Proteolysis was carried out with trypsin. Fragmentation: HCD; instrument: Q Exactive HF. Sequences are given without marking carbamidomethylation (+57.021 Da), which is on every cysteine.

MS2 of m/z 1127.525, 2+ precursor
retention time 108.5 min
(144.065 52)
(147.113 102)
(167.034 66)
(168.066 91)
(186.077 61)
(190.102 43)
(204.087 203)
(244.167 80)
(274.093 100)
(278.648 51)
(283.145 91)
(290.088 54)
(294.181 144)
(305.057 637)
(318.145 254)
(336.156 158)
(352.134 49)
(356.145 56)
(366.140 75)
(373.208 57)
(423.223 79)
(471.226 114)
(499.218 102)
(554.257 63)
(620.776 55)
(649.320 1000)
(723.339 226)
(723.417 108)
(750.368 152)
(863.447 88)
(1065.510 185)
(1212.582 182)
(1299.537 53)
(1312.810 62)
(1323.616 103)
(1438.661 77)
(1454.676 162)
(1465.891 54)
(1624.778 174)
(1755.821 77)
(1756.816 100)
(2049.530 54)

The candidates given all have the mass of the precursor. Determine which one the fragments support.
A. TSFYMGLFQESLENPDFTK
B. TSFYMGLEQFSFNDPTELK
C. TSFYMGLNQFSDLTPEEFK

C, i.e. TSFYMGLNQFSDLTPEEFK.

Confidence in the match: firm, 99%
Assignments: y1+ (147.113), y2+ (294.181), b3-H2O+ (318.145), b3+ (336.156), YMG internal (352.134), PEE internal (356.145), y3+ (423.223), a4+ (471.226), b4+ (499.218), y5+ (649.320), y6+ (750.368), y7+ (863.447), y9+ (1065.510), y10+ (1212.582), y11-NH3+ (1323.616), y12+ (1454.676), y14+ (1624.778), y15+ (1755.821), y15+ isotope (1756.816)